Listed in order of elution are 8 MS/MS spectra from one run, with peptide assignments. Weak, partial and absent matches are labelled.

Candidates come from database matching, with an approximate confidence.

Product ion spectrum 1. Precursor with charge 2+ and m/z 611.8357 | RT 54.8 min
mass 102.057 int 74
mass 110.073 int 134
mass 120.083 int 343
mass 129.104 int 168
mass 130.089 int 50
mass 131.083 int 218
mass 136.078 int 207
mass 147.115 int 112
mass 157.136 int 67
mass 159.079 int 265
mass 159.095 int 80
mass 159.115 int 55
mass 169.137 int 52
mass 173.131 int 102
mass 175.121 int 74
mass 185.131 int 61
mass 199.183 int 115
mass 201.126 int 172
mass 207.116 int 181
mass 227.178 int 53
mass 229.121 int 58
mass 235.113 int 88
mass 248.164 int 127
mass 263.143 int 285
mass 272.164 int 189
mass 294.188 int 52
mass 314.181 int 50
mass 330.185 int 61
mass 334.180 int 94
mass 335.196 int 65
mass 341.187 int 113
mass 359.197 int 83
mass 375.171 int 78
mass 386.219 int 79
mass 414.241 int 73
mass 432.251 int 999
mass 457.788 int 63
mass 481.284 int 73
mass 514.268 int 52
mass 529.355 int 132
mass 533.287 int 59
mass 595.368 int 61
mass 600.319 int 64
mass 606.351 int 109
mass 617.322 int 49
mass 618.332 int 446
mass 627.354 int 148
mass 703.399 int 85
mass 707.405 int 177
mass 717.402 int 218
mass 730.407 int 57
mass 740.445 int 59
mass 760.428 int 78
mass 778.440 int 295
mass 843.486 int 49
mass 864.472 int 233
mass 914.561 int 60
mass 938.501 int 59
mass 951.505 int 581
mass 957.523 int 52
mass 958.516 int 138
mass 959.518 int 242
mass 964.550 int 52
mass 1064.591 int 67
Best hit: SAISFVWPSTK, probability 0.99
Formula: C58H87N13O16 | Bonds covered: 9 of 10 | Precursor neutral mass: 1221.657 Da
Labelled peaks:
mass 102.057 int 74 label ?
mass 110.073 int 134 label ?
mass 120.083 int 343 label imm. F
mass 129.104 int 168 label y1-H2O
mass 130.089 int 50 label y1-NH3
mass 131.083 int 218 label a2
mass 136.078 int 207 label ?
mass 147.115 int 112 label y1
mass 157.136 int 67 label internal AI-CO
mass 159.079 int 265 label b2
mass 159.095 int 80 label imm. W
mass 159.115 int 55 label ?
mass 169.137 int 52 label ?
mass 173.131 int 102 label internal IS-CO
mass 175.121 int 74 label ?
mass 185.131 int 61 label internal AI
mass 199.183 int 115 label ?
mass 201.126 int 172 label internal IS
mass 207.116 int 181 label ?
mass 227.178 int 53 label ?
mass 229.121 int 58 label ?
mass 235.113 int 88 label ?
mass 248.164 int 127 label y2
mass 263.143 int 285 label ?
mass 272.164 int 189 label b3
mass 294.188 int 52 label ?
mass 314.181 int 50 label ?
mass 330.185 int 61 label ?
mass 334.180 int 94 label internal SFV
mass 335.196 int 65 label y3
mass 341.187 int 113 label b4-H2O
mass 359.197 int 83 label b4
mass 375.171 int 78 label ?
mass 386.219 int 79 label ?
mass 414.241 int 73 label y4-H2O
mass 432.251 int 999 label y4
mass 457.788 int 63 label ?
mass 481.284 int 73 label ?
mass 514.268 int 52 label ?
mass 529.355 int 132 label ?
mass 533.287 int 59 label ?
mass 595.368 int 61 label ?
mass 600.319 int 64 label y5-H2O
mass 606.351 int 109 label ?
mass 617.322 int 49 label ?
mass 618.332 int 446 label y5
mass 627.354 int 148 label ?
mass 703.399 int 85 label ?
mass 707.405 int 177 label ?
mass 717.402 int 218 label y6
mass 730.407 int 57 label ?
mass 740.445 int 59 label ?
mass 760.428 int 78 label ?
mass 778.440 int 295 label ?
mass 843.486 int 49 label ?
mass 864.472 int 233 label y7
mass 914.561 int 60 label ?
mass 938.501 int 59 label ?
mass 951.505 int 581 label y8
mass 957.523 int 52 label ?
mass 958.516 int 138 label ?
mass 959.518 int 242 label ?
mass 964.550 int 52 label ?
mass 1064.591 int 67 label y9

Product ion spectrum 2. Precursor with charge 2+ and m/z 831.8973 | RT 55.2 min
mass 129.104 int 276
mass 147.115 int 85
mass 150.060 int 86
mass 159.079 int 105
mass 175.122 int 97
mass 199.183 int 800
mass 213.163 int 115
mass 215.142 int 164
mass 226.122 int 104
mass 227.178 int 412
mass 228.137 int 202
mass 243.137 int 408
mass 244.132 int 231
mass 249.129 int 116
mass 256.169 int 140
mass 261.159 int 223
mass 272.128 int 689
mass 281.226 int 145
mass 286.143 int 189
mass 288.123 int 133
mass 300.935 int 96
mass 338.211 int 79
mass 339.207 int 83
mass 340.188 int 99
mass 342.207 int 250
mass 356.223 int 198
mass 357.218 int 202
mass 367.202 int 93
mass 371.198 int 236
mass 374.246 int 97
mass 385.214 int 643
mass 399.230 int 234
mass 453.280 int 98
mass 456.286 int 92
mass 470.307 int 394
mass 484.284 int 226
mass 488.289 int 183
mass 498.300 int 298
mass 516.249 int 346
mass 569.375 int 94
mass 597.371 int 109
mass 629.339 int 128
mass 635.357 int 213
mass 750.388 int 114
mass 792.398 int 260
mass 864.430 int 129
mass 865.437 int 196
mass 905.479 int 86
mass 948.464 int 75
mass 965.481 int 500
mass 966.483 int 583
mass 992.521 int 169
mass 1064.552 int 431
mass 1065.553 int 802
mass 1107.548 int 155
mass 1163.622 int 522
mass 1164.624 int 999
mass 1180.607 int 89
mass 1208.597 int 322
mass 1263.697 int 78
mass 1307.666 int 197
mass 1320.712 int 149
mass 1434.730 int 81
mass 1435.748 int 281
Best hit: unknown
Precursor neutral mass: 1661.780 Da

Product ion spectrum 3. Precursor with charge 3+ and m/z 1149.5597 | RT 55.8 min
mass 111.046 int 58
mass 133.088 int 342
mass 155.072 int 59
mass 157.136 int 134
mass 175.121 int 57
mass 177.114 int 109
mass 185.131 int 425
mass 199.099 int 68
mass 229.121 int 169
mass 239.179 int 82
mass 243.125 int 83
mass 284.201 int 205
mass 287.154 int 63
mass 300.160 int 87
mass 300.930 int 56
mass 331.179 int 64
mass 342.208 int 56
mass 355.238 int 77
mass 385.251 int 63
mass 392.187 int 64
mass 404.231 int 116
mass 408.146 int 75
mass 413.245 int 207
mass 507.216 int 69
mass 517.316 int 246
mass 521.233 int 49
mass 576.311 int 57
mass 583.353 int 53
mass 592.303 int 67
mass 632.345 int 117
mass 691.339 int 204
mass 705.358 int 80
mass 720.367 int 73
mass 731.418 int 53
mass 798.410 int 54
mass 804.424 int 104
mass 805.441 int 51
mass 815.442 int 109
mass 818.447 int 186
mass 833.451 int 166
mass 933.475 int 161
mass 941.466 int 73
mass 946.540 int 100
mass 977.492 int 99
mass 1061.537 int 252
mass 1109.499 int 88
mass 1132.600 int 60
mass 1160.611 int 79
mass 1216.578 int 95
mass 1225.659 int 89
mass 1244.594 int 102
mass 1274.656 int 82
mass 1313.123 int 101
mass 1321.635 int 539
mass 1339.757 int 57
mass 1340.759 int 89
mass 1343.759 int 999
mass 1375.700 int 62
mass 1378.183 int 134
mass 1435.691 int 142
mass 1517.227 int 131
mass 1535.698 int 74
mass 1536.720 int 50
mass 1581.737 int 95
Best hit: LAVEYDLPITLHAGEC(+57.02)GC(+57.02)ATNVQDSVDLGATR as its M+1 isotope, probability 0.99
Formula: C145H233N41O52S2 | Bonds covered: 18 of 31 | Precursor neutral mass: 3445.657 Da (M+1 peak)
Labelled peaks:
mass 111.046 int 58 label ?
mass 133.088 int 342 label ?
mass 155.072 int 59 label ?
mass 157.136 int 134 label a2
mass 175.121 int 57 label y1
mass 177.114 int 109 label ?
mass 185.131 int 425 label b2
mass 199.099 int 68 label ?
mass 229.121 int 169 label internal VE
mass 239.179 int 82 label ?
mass 243.125 int 83 label ?
mass 284.201 int 205 label b3
mass 287.154 int 63 label ?
mass 300.160 int 87 label internal AVE
mass 300.930 int 56 label ?
mass 331.179 int 64 label ?
mass 342.208 int 56 label ?
mass 355.238 int 77 label ?
mass 385.251 int 63 label a4
mass 392.187 int 64 label internal VEY
mass 404.231 int 116 label y4
mass 408.146 int 75 label internal EYD
mass 413.245 int 207 label b4
mass 507.216 int 69 label internal VEYD
mass 517.316 int 246 label y5
mass 521.233 int 49 label internal EYDL
mass 576.311 int 57 label b5
mass 583.353 int 53 label ?
mass 592.303 int 67 label ?
mass 632.345 int 117 label y6
mass 691.339 int 204 label b6
mass 705.358 int 80 label ?
mass 720.367 int 73 label ?
mass 731.418 int 53 label y7
mass 798.410 int 54 label ?
mass 804.424 int 104 label b7
mass 805.441 int 51 label ?
mass 815.442 int 109 label ?
mass 818.447 int 186 label y8
mass 833.451 int 166 label ?
mass 933.475 int 161 label y9
mass 941.466 int 73 label ?
mass 946.540 int 100 label ?
mass 977.492 int 99 label ?
mass 1061.537 int 252 label y10
mass 1109.499 int 88 label y21^2
mass 1132.600 int 60 label ?
mass 1160.611 int 79 label y11
mass 1216.578 int 95 label ?
mass 1225.659 int 89 label ?
mass 1244.594 int 102 label ?
mass 1274.656 int 82 label y12
mass 1313.123 int 101 label y25-NH3^2
mass 1321.635 int 539 label y25^2
mass 1339.757 int 57 label ?
mass 1340.759 int 89 label ?
mass 1343.759 int 999 label ?
mass 1375.700 int 62 label y13
mass 1378.183 int 134 label y26^2
mass 1435.691 int 142 label y27^2
mass 1517.227 int 131 label y28^2
mass 1535.698 int 74 label ?
mass 1536.720 int 50 label ?
mass 1581.737 int 95 label y29^2

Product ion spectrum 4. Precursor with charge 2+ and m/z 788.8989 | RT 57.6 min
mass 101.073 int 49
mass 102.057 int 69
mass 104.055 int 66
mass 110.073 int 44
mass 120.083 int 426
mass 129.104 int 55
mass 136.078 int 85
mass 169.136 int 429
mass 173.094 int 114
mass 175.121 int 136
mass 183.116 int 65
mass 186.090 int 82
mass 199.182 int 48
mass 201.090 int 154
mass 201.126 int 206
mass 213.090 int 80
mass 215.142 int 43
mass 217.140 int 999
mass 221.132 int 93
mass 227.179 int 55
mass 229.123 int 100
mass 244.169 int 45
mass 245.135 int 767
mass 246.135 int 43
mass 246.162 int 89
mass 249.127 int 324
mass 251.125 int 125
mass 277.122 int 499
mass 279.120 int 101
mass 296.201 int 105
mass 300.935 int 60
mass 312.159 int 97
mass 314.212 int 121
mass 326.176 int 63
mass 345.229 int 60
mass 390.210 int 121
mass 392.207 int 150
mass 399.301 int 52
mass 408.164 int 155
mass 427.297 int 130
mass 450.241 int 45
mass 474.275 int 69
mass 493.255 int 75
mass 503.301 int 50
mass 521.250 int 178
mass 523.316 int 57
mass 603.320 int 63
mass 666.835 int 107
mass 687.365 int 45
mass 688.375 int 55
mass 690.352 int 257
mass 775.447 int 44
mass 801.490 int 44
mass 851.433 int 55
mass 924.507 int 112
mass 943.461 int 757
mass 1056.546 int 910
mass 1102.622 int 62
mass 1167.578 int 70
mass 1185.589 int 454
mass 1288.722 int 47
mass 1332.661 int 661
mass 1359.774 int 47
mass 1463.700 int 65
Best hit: IMFEID(-18.01)GVSEEVAR, probability 0.85; else anything else, probability 0.15
Formula: C69H109N17O23S | Bonds covered: 11 of 13 | Precursor neutral mass: 1575.783 Da
Labelled peaks:
mass 101.073 int 49 label ?
mass 102.057 int 69 label imm. E
mass 104.055 int 66 label imm. M
mass 110.073 int 44 label ?
mass 120.083 int 426 label imm. F
mass 129.104 int 55 label ?
mass 136.078 int 85 label ?
mass 169.136 int 429 label ?
mass 173.094 int 114 label ?
mass 175.121 int 136 label y1
mass 183.116 int 65 label ?
mass 186.090 int 82 label ?
mass 199.182 int 48 label ?
mass 201.090 int 154 label ?
mass 201.126 int 206 label internal EV-CO
mass 213.090 int 80 label ?
mass 215.142 int 43 label ?
mass 217.140 int 999 label a2
mass 221.132 int 93 label ?
mass 227.179 int 55 label ?
mass 229.123 int 100 label internal EV
mass 244.169 int 45 label ?
mass 245.135 int 767 label b2
mass 246.135 int 43 label ?
mass 246.162 int 89 label y2
mass 249.127 int 324 label internal FE-CO
mass 251.125 int 125 label internal MF-CO
mass 277.122 int 499 label internal FE
mass 279.120 int 101 label internal MF
mass 296.201 int 105 label ?
mass 300.935 int 60 label ?
mass 312.159 int 97 label ?
mass 314.212 int 121 label ?
mass 326.176 int 63 label ?
mass 345.229 int 60 label y3
mass 390.210 int 121 label internal FEI
mass 392.207 int 150 label b3
mass 399.301 int 52 label ?
mass 408.164 int 155 label internal MFE
mass 427.297 int 130 label ?
mass 450.241 int 45 label ?
mass 474.275 int 69 label y4
mass 493.255 int 75 label a4
mass 503.301 int 50 label ?
mass 521.250 int 178 label b4
mass 523.316 int 57 label ?
mass 603.320 int 63 label y5
mass 666.835 int 107 label y12^2
mass 687.365 int 45 label ?
mass 688.375 int 55 label ?
mass 690.352 int 257 label y6
mass 775.447 int 44 label ?
mass 801.490 int 44 label ?
mass 851.433 int 55 label ?
mass 924.507 int 112 label ?
mass 943.461 int 757 label y9
mass 1056.546 int 910 label y10
mass 1102.622 int 62 label ?
mass 1167.578 int 70 label y11-H2O
mass 1185.589 int 454 label y11
mass 1288.722 int 47 label ?
mass 1332.661 int 661 label y12
mass 1359.774 int 47 label ?
mass 1463.700 int 65 label y13

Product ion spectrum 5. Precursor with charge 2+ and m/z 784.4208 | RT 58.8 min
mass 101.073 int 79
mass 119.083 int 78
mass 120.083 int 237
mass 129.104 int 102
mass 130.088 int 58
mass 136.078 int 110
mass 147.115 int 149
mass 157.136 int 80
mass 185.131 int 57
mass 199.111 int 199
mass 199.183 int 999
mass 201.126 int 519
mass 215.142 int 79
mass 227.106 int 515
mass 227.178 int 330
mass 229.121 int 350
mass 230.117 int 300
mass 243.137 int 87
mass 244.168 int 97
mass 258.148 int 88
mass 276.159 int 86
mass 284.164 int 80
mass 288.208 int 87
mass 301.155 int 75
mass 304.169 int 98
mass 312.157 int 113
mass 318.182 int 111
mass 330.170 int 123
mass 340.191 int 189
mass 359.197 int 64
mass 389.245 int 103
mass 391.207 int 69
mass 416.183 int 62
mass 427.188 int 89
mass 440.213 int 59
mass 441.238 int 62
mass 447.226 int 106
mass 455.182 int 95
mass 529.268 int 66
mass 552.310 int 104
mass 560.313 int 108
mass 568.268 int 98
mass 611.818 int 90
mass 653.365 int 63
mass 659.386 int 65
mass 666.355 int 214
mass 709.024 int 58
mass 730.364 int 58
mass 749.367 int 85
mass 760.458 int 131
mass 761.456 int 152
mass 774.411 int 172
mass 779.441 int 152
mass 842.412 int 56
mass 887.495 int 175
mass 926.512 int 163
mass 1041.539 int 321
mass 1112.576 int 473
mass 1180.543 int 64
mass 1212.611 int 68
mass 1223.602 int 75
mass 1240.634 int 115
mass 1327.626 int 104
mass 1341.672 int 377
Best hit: LIEN(-17.03)DIIDVLENGK, probability 0.70; else anything else, probability 0.30
Precursor neutral mass: 1566.827 Da
Labelled peaks:
mass 101.073 int 79 label ?
mass 119.083 int 78 label ?
mass 120.083 int 237 label ?
mass 129.104 int 102 label y1-H2O
mass 130.088 int 58 label y1-NH3
mass 136.078 int 110 label ?
mass 147.115 int 149 label y1
mass 157.136 int 80 label ?
mass 185.131 int 57 label ?
mass 199.111 int 199 label ?
mass 199.183 int 999 label a2
mass 201.126 int 519 label ?
mass 215.142 int 79 label ?
mass 227.106 int 515 label ?
mass 227.178 int 330 label b2
mass 229.121 int 350 label ?
mass 230.117 int 300 label ?
mass 243.137 int 87 label ?
mass 244.168 int 97 label ?
mass 258.148 int 88 label ?
mass 276.159 int 86 label ?
mass 284.164 int 80 label ?
mass 288.208 int 87 label ?
mass 301.155 int 75 label y3-NH3
mass 304.169 int 98 label ?
mass 312.157 int 113 label ?
mass 318.182 int 111 label y3
mass 330.170 int 123 label ?
mass 340.191 int 189 label ?
mass 359.197 int 64 label ?
mass 389.245 int 103 label ?
mass 391.207 int 69 label ?
mass 416.183 int 62 label ?
mass 427.188 int 89 label ?
mass 440.213 int 59 label ?
mass 441.238 int 62 label ?
mass 447.226 int 106 label y4
mass 455.182 int 95 label internal IEN(-17.03)D
mass 529.268 int 66 label ?
mass 552.310 int 104 label ?
mass 560.313 int 108 label y5
mass 568.268 int 98 label b5
mass 611.818 int 90 label ?
mass 653.365 int 63 label ?
mass 659.386 int 65 label y6
mass 666.355 int 214 label ?
mass 709.024 int 58 label ?
mass 730.364 int 58 label ?
mass 749.367 int 85 label ?
mass 760.458 int 131 label ?
mass 761.456 int 152 label ?
mass 774.411 int 172 label y7
mass 779.441 int 152 label ?
mass 842.412 int 56 label ?
mass 887.495 int 175 label y8
mass 926.512 int 163 label ?
mass 1041.539 int 321 label ?
mass 1112.576 int 473 label ?
mass 1180.543 int 64 label ?
mass 1212.611 int 68 label ?
mass 1223.602 int 75 label ?
mass 1240.634 int 115 label ?
mass 1327.626 int 104 label ?
mass 1341.672 int 377 label y12

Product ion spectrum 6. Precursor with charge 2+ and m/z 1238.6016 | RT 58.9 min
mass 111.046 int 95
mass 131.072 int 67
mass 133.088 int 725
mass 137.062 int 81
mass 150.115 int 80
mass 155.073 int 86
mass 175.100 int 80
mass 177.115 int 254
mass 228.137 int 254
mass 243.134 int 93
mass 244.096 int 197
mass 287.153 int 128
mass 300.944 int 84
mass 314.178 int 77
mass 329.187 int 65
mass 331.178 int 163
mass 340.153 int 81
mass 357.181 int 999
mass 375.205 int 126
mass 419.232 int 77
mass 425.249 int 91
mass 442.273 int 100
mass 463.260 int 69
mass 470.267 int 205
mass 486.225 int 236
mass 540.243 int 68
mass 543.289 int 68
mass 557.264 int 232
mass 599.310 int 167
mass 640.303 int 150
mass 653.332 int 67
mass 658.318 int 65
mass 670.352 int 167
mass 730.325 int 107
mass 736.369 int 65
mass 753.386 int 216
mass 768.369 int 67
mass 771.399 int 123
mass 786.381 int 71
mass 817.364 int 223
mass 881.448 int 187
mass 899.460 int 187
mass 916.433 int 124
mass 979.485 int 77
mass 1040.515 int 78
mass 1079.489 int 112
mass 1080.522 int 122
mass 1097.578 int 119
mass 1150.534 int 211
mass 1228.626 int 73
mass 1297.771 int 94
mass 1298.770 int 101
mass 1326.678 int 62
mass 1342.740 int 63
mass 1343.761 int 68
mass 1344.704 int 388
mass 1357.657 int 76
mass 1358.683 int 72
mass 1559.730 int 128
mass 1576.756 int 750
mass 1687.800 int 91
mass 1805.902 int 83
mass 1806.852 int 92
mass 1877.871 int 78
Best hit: INEIEATQPETVAYVSHLMESN as its M+1 isotope, probability 0.98
Formula: C106H167N27O39S | Bonds covered: 12 of 21 | Precursor neutral mass: 2475.189 Da (M+1 peak)
Labelled peaks:
mass 111.046 int 95 label ?
mass 131.072 int 67 label ?
mass 133.088 int 725 label ?
mass 137.062 int 81 label ?
mass 150.115 int 80 label ?
mass 155.073 int 86 label ?
mass 175.100 int 80 label ?
mass 177.115 int 254 label ?
mass 228.137 int 254 label b2
mass 243.134 int 93 label ?
mass 244.096 int 197 label internal NE
mass 287.153 int 128 label ?
mass 300.944 int 84 label ?
mass 314.178 int 77 label internal IEA
mass 329.187 int 65 label a3
mass 331.178 int 163 label ?
mass 340.153 int 81 label b3-NH3
mass 357.181 int 999 label b3
mass 375.205 int 126 label ?
mass 419.232 int 77 label ?
mass 425.249 int 91 label ?
mass 442.273 int 100 label a4
mass 463.260 int 69 label ?
mass 470.267 int 205 label b4
mass 486.225 int 236 label internal NEIE
mass 540.243 int 68 label ?
mass 543.289 int 68 label ?
mass 557.264 int 232 label ?
mass 599.310 int 167 label b5
mass 640.303 int 150 label ?
mass 653.332 int 67 label ?
mass 658.318 int 65 label ?
mass 670.352 int 167 label b6
mass 730.325 int 107 label y6
mass 736.369 int 65 label ?
mass 753.386 int 216 label b7-H2O
mass 768.369 int 67 label ?
mass 771.399 int 123 label b7
mass 786.381 int 71 label ?
mass 817.364 int 223 label y7
mass 881.448 int 187 label b8-H2O
mass 899.460 int 187 label b8
mass 916.433 int 124 label y8
mass 979.485 int 77 label b9-NH3
mass 1040.515 int 78 label ?
mass 1079.489 int 112 label y9
mass 1080.522 int 122 label ?
mass 1097.578 int 119 label ?
mass 1150.534 int 211 label y10
mass 1228.626 int 73 label ?
mass 1297.771 int 94 label ?
mass 1298.770 int 101 label ?
mass 1326.678 int 62 label ?
mass 1342.740 int 63 label ?
mass 1343.761 int 68 label ?
mass 1344.704 int 388 label ?
mass 1357.657 int 76 label ?
mass 1358.683 int 72 label ?
mass 1559.730 int 128 label y14-NH3
mass 1576.756 int 750 label y14
mass 1687.800 int 91 label y15-NH3
mass 1805.902 int 83 label ?
mass 1806.852 int 92 label ?
mass 1877.871 int 78 label ?

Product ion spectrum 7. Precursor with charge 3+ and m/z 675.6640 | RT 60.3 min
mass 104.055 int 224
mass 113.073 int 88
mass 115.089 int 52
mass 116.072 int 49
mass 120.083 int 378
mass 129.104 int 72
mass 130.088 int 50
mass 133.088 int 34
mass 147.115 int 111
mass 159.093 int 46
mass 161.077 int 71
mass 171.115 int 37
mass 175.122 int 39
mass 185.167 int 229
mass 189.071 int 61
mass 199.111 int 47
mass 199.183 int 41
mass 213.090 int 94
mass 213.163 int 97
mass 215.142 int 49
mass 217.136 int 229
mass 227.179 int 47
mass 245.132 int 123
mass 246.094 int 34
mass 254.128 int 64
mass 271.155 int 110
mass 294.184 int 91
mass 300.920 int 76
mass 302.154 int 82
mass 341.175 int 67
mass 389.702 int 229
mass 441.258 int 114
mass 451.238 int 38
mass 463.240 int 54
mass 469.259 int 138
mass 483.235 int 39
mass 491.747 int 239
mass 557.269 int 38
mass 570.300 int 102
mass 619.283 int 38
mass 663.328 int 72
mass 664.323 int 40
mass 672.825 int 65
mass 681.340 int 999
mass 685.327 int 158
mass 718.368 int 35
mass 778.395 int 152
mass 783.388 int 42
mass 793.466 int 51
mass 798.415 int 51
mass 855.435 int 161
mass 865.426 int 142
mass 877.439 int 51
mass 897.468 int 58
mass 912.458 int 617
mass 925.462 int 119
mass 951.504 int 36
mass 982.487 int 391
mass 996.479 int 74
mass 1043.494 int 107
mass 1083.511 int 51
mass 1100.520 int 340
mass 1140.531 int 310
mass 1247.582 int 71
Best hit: NRPTPDPFGMGGLDEFFK, probability 0.99
Formula: C92H133N23O27S | Bonds covered: 14 of 17 | Precursor neutral mass: 2023.970 Da
Labelled peaks:
mass 104.055 int 224 label imm. M
mass 113.073 int 88 label ?
mass 115.089 int 52 label ?
mass 116.072 int 49 label ?
mass 120.083 int 378 label imm. F
mass 129.104 int 72 label y1-H2O
mass 130.088 int 50 label y1-NH3
mass 133.088 int 34 label ?
mass 147.115 int 111 label y1
mass 159.093 int 46 label ?
mass 161.077 int 71 label internal GM-CO
mass 171.115 int 37 label internal GL
mass 175.122 int 39 label ?
mass 185.167 int 229 label ?
mass 189.071 int 61 label internal GM
mass 199.111 int 47 label internal PT
mass 199.183 int 41 label ?
mass 213.090 int 94 label internal PD
mass 213.163 int 97 label ?
mass 215.142 int 49 label ?
mass 217.136 int 229 label internal PF-CO
mass 227.179 int 47 label ?
mass 245.132 int 123 label internal PF
mass 246.094 int 34 label internal GMG
mass 254.128 int 64 label b2-NH3
mass 271.155 int 110 label b2
mass 294.184 int 91 label y2
mass 300.920 int 76 label ?
mass 302.154 int 82 label internal PFG
mass 341.175 int 67 label b6^2
mass 389.702 int 229 label b7^2
mass 441.258 int 114 label y3
mass 451.238 int 38 label ?
mass 463.240 int 54 label b8^2
mass 469.259 int 138 label b4
mass 483.235 int 39 label b9-NH3^2
mass 491.747 int 239 label b9^2
mass 557.269 int 38 label b10^2
mass 570.300 int 102 label y4
mass 619.283 int 38 label ?
mass 663.328 int 72 label b6-H2O
mass 664.323 int 40 label ?
mass 672.825 int 65 label y12^2
mass 681.340 int 999 label b6
mass 685.327 int 158 label y5
mass 718.368 int 35 label ?
mass 778.395 int 152 label b7
mass 783.388 int 42 label ?
mass 793.466 int 51 label ?
mass 798.415 int 51 label y6
mass 855.435 int 161 label y7
mass 865.426 int 142 label ?
mass 877.439 int 51 label ?
mass 897.468 int 58 label a8
mass 912.458 int 617 label y8
mass 925.462 int 119 label b8
mass 951.504 int 36 label ?
mass 982.487 int 391 label b9
mass 996.479 int 74 label ?
mass 1043.494 int 107 label y9
mass 1083.511 int 51 label ?
mass 1100.520 int 340 label y10
mass 1140.531 int 310 label ?
mass 1247.582 int 71 label y11

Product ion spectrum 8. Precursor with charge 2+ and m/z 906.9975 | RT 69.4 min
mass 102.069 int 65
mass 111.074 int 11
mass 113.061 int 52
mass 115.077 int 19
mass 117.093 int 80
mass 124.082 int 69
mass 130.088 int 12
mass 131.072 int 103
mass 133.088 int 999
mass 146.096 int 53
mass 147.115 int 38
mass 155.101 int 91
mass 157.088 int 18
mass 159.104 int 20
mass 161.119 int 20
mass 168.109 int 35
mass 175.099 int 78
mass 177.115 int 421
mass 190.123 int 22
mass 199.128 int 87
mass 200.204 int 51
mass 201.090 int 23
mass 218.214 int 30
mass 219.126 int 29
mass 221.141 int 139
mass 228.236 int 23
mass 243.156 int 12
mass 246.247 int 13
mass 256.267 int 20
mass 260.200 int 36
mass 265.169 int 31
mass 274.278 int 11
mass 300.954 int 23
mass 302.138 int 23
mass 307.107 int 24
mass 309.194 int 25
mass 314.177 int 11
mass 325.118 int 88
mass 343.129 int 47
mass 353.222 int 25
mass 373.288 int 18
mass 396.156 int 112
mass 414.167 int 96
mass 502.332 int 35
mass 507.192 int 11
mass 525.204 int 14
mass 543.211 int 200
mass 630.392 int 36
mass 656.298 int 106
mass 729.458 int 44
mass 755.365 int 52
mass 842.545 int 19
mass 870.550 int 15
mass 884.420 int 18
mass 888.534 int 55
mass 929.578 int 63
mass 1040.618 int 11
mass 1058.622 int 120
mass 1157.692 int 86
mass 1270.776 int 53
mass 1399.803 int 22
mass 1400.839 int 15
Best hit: GN(-17.03)STAELVESLVQEIIK, probability 0.70; else anything else, probability 0.30
Precursor neutral mass: 1811.980 Da
Labelled peaks:
mass 102.069 int 65 label ?
mass 111.074 int 11 label ?
mass 113.061 int 52 label ?
mass 115.077 int 19 label ?
mass 117.093 int 80 label ?
mass 124.082 int 69 label ?
mass 130.088 int 12 label y1-NH3
mass 131.072 int 103 label ?
mass 133.088 int 999 label ?
mass 146.096 int 53 label ?
mass 147.115 int 38 label y1
mass 155.101 int 91 label ?
mass 157.088 int 18 label ?
mass 159.104 int 20 label ?
mass 161.119 int 20 label ?
mass 168.109 int 35 label ?
mass 175.099 int 78 label ?
mass 177.115 int 421 label ?
mass 190.123 int 22 label ?
mass 199.128 int 87 label ?
mass 200.204 int 51 label ?
mass 201.090 int 23 label ?
mass 218.214 int 30 label ?
mass 219.126 int 29 label ?
mass 221.141 int 139 label ?
mass 228.236 int 23 label ?
mass 243.156 int 12 label ?
mass 246.247 int 13 label ?
mass 256.267 int 20 label ?
mass 260.200 int 36 label y2
mass 265.169 int 31 label ?
mass 274.278 int 11 label ?
mass 300.954 int 23 label ?
mass 302.138 int 23 label internal TAE
mass 307.107 int 24 label ?
mass 309.194 int 25 label ?
mass 314.177 int 11 label internal AEL
mass 325.118 int 88 label b4-H2O
mass 343.129 int 47 label b4
mass 353.222 int 25 label ?
mass 373.288 int 18 label y3
mass 396.156 int 112 label b5-H2O
mass 414.167 int 96 label b5
mass 502.332 int 35 label y4
mass 507.192 int 11 label ?
mass 525.204 int 14 label b6-H2O
mass 543.211 int 200 label b6
mass 630.392 int 36 label y5
mass 656.298 int 106 label b7
mass 729.458 int 44 label y6
mass 755.365 int 52 label b8
mass 842.545 int 19 label y7
mass 870.550 int 15 label ?
mass 884.420 int 18 label b9
mass 888.534 int 55 label ?
mass 929.578 int 63 label y8
mass 1040.618 int 11 label y9-H2O
mass 1058.622 int 120 label y9
mass 1157.692 int 86 label y10
mass 1270.776 int 53 label y11
mass 1399.803 int 22 label ?
mass 1400.839 int 15 label ?

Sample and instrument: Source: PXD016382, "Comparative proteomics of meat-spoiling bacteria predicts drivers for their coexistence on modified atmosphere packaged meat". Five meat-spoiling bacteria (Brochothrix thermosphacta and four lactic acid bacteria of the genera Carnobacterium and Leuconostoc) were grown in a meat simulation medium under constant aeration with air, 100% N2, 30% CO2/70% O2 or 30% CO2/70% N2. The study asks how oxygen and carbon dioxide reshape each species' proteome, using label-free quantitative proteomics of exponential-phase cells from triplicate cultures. Conditions of this sample: material: bacterial cells; medium: meat simulation medium; time: exponential growth phase. Enzyme used for proteolysis: trypsin. For these measurements the instrument was Q Exactive HF-X and fragmentation was done by HCD.